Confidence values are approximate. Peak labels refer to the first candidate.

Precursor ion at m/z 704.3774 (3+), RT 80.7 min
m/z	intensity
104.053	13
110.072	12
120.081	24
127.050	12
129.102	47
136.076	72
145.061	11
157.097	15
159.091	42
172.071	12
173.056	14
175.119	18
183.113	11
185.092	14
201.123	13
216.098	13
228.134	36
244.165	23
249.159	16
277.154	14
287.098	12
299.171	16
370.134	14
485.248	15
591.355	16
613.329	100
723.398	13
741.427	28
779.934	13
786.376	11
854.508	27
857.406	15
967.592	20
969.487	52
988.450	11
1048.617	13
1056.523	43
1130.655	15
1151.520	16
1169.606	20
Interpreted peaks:
969.487: y8+
1056.523: y9+
228.134: b2+
1169.606: y10+
175.119: y1+
299.171: b3+
485.248: y8++
104.053: M immonium
110.072: H immonium
Peptide: LNAQSLAMLLSPTLQMSHR
Reliability: 0.90
Molecular formula: C90H155N27O27S2; Calculated mass: 2110.1027 Da; Mass error: +3.6 ppm; Backbone bonds with an ion: 6 of 18; Protein match: RalA-binding protein 1 (Rlip, Q9VDG2); Position in protein: 334-352; Species: Drosophila melanogaster; Measured neutral mass: 2110.110 Da

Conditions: The sample material stems from Drosophila melanogaster. The protein sample was treated with trypsin for digestion. Spectra were acquired by HCD fragmentation; the instrument was Q Exactive.